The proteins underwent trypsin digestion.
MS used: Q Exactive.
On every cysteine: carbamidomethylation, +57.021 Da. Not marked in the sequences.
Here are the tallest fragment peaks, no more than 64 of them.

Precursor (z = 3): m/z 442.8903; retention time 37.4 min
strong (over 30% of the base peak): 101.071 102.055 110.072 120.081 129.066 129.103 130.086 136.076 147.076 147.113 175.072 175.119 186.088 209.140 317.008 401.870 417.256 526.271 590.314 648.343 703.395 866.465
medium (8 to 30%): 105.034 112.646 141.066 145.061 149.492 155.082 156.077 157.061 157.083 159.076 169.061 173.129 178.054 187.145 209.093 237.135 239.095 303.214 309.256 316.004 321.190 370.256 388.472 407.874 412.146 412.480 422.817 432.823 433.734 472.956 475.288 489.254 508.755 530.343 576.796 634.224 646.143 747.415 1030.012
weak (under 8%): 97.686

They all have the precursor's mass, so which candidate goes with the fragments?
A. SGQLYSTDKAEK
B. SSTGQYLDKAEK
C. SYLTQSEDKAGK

Option B.

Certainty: 99%
Fragment annotation: y1-H2O at 129.10, a2 at 147.08, E immonium at 102.06, y7 at 866.47, Y immonium at 136.08, y1 at 147.11, Q immonium at 101.07, y1-NH3 at 130.09, y6 at 703.40, y9^2 at 526.27, y5 at 590.31, b2 at 175.07, y8-NH3^2 at 489.25, y10^2 at 576.80, y4 at 475.29, y7^2 at 433.73, b2-H2O at 157.06